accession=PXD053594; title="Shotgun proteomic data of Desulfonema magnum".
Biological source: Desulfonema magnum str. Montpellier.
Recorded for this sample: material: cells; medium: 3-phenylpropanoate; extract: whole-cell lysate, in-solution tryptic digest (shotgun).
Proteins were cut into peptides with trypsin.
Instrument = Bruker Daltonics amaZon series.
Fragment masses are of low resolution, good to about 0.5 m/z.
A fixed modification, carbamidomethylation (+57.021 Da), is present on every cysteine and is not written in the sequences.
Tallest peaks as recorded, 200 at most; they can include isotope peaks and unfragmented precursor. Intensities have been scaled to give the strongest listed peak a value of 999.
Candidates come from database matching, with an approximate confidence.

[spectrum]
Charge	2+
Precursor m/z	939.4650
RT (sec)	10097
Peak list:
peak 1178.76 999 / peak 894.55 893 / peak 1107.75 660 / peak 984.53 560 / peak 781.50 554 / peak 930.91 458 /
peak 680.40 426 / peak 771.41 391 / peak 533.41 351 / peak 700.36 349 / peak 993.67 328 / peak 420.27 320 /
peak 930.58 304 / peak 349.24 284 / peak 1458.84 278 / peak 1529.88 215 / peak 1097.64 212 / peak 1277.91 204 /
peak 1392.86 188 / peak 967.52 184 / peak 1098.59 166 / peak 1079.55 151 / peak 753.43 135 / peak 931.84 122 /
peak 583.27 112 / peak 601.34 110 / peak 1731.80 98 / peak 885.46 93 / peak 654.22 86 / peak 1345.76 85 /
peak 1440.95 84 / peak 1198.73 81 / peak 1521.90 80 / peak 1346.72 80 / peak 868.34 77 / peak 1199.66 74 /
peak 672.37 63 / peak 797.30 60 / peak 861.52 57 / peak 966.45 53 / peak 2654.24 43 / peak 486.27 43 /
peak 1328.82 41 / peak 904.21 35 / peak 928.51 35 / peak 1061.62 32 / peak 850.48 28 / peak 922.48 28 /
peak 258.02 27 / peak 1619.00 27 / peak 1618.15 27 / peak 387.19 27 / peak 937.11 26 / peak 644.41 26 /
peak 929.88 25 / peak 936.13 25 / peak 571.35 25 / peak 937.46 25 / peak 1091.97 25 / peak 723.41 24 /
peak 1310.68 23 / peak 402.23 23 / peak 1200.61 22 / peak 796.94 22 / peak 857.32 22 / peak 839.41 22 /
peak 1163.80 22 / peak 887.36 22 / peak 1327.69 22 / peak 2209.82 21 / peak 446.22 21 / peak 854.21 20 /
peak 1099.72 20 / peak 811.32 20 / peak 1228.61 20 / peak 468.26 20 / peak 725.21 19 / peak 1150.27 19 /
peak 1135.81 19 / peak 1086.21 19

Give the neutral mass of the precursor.
Taking the proton mass 1.00728 off the m/z and then multiplying by 2 gives 1876.915 Da.

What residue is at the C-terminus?
Lysine, symbol K.

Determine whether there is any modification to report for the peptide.
Negative.

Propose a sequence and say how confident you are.
VGEAEDVANVITFLASDK (99%)

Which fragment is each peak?
349.24 = y3, 420.27 = y4, 533.41 = y5, 680.40 = y6, 781.50 = y7, 894.55 = y8, 993.67 = y9, 1107.75 = y10, 1178.76 = y11, 1277.91 = y12, 1392.86 = y13, 1521.90 = y14, 796.94 = y15++, 861.52 = y16++, 486.27 = b5, 601.34 = b6, 700.36 = b7, 771.41 = b8, 885.46 = b9, 984.53 = b10, 1097.64 = b11, 1198.73 = b12, 1345.76 = b13, 1458.84 = b14, 1529.88 = b15, 1731.80 = b17, 402.23 = y4-H2O, 468.26 = b5-H2O, 583.27 = b6-H2O, 753.43 = b8-H2O, 868.34 = b9-NH3, 966.45 = b10-H2O, 967.52 = b10-NH3, 1079.55 = b11-H2O, 1327.69 = b13-H2O, 1328.82 = b13-NH3, 1440.95 = b14-H2O, 672.37 = a7, 930.91 = prec-H2O++, 1098.59 = b11 M+1, 1199.66 = b12 M+1, 1346.72 = b13 M+1

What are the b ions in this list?
b5, b6, b7, b8, b9, b10, b11, b12, b13, b14, b15 and b17.